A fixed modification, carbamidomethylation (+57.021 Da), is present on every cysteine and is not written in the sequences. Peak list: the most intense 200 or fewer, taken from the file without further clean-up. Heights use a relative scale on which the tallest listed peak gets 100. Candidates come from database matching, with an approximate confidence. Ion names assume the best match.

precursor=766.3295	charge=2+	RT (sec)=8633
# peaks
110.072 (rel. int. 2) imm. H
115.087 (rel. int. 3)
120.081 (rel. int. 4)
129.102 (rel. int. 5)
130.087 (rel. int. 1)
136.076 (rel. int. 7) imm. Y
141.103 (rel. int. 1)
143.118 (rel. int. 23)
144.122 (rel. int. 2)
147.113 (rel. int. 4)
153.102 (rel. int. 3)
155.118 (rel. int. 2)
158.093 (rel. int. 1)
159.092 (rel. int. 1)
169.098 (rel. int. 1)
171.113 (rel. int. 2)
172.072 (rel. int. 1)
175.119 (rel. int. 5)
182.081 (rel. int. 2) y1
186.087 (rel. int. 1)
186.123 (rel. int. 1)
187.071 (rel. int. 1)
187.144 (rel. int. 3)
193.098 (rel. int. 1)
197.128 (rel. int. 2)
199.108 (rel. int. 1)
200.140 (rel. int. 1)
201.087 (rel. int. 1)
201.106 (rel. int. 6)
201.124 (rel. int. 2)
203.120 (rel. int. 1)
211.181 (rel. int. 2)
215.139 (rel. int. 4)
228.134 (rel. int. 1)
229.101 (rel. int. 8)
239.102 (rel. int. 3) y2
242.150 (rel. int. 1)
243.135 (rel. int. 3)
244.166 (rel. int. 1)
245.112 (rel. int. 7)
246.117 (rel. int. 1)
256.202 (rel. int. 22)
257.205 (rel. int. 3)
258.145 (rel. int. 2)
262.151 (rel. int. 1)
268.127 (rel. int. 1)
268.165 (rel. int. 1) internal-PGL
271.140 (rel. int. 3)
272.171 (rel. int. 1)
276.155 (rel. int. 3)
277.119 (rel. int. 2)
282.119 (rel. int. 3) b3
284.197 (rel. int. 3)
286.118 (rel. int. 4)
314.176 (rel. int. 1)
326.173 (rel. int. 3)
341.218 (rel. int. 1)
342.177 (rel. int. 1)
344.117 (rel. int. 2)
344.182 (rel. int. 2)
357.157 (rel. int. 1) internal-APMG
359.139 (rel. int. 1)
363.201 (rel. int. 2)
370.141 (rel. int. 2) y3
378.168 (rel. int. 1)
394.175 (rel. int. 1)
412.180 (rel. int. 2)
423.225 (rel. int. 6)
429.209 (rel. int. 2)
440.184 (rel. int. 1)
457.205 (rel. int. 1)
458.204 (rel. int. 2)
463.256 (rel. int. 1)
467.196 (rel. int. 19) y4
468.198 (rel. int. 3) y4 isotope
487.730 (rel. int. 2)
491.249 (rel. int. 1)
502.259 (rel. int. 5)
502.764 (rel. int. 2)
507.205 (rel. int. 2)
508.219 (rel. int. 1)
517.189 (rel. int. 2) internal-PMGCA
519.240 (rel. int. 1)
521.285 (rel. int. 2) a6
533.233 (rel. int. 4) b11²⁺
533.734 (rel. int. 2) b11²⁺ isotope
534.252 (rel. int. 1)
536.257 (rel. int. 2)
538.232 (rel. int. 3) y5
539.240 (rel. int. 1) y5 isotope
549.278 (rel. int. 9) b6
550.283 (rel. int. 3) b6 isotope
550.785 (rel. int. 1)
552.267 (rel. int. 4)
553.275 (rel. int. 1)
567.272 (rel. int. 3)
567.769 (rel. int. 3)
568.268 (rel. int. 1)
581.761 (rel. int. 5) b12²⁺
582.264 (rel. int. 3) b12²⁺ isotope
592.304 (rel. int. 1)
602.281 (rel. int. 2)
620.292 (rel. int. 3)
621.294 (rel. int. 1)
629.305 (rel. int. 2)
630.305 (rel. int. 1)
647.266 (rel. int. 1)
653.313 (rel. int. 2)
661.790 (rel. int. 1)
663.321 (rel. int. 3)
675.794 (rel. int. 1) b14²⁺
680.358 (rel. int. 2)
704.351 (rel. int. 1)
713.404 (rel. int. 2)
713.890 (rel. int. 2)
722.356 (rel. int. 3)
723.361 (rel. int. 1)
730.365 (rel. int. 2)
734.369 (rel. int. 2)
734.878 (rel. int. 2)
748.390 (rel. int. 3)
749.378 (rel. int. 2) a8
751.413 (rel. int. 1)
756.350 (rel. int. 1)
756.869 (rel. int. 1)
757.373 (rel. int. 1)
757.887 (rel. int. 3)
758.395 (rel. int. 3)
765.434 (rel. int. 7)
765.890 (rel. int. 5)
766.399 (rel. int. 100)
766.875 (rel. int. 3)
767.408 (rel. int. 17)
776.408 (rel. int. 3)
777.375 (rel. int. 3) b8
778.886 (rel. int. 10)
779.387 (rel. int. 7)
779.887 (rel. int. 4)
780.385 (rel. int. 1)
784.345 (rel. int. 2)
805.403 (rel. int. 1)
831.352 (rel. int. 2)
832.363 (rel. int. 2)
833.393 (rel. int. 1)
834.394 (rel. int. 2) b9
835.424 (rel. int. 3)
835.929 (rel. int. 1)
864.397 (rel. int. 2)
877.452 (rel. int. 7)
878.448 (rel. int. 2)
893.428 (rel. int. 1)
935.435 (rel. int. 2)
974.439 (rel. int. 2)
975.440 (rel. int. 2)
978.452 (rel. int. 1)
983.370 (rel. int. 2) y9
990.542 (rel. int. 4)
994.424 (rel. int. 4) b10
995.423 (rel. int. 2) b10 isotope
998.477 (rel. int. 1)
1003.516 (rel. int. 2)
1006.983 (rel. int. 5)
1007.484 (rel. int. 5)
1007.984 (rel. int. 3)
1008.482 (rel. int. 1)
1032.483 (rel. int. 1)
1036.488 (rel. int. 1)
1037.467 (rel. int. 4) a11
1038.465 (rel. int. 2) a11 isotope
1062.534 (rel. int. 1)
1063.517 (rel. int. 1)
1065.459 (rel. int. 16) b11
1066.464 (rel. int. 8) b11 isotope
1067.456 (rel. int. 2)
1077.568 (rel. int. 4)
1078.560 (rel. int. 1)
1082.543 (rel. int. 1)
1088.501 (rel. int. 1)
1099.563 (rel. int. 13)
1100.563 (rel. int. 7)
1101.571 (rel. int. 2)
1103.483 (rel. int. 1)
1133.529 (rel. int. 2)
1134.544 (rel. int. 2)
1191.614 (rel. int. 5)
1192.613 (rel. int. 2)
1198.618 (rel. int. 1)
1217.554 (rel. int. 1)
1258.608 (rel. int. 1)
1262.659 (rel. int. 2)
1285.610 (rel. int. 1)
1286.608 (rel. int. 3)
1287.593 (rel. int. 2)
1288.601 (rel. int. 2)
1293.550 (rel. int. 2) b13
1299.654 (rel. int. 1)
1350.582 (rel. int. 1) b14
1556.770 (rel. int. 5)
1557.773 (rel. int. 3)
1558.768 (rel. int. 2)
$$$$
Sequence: SGHPGLPMGCAPMGY
Probability: 0.99
Elemental formula: C65H98N18O19S3; Precursor mass error: +1.7 ppm; Explained intensity: 19%; Bonds covered: 9 of 14; Measured neutral mass: 1530.644 Da

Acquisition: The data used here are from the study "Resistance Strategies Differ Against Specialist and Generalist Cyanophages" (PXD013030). The proteins had been digested by trypsin. For these measurements the instrument was Q Exactive and fragmentation was done by HCD.